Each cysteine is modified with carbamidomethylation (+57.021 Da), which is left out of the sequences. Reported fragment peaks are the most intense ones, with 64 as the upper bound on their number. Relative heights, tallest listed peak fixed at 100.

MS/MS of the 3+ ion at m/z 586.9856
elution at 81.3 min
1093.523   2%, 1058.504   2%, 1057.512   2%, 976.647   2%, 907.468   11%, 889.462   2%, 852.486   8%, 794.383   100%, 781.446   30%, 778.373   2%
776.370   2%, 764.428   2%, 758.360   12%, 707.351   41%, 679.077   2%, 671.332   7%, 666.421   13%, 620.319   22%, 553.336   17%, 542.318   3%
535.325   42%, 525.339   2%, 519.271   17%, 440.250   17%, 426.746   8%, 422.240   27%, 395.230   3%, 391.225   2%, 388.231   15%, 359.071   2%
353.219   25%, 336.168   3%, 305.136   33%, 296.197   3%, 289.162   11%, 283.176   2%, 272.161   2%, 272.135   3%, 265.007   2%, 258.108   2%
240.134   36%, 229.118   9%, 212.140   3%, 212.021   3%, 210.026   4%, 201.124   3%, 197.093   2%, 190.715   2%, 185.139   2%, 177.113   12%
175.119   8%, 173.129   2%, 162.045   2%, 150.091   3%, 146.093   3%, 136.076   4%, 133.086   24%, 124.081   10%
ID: [Delta:H(2)C(2)]-VNISLLDALSSTMVNR
How sure: probable, 90%
Could also be: none in contention
Monoisotopic mass: 1757.9346 Da
Explained intensity: 74%
Backbone bonds with an ion: 14 of 15
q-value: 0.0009
Protein: Thylakoid-associated protein slr0729 (slr0729, P72673)
Position in protein: 73-88
Neutral mass: 1757.935 Da
Labelled peaks: 175.119 [y1]; 289.162 [y2]; 388.231 [y3]; 519.271 [y4]; 620.319 [y5]; 707.351 [y6]; 794.383 [y7]; 907.468 [y8]; 1093.523 [y10]; 240.134 [b2]; 353.219 [b3]; 440.250 [b4]; 553.336 [b5]; 666.421 [b6]; 781.446 [b7]; 852.486 [b8]; 272.135 [y2-NH3]; 776.370 [y7-H2O]; 889.462 [y8-H2O]; 422.240 [b4-H2O]; 535.325 [b5-H2O]; 212.140 [a2]; 525.339 [a5]; 173.129 [int IS-CO]; 201.124 [int IS]; 229.118 [int LD]; 272.161 [int ALS]

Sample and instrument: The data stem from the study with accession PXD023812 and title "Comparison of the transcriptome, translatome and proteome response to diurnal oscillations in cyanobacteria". This sample is of Synechocystis sp. PCC 6803 substr. GT-I origin. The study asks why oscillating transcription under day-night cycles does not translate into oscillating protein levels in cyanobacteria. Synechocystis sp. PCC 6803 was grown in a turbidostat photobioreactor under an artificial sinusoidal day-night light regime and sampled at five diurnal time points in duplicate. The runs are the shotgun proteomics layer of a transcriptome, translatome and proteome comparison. Conditions of this sample: strain: PCC 6803 substrain GT-I; material: cells; medium: BG-11; setting: turbidostat photobioreactor, artificial day-night light regime, 7% CO2. Proteins were cut into peptides with trypsin. Which instrument and fragmentation? Q Exactive HF and HCD.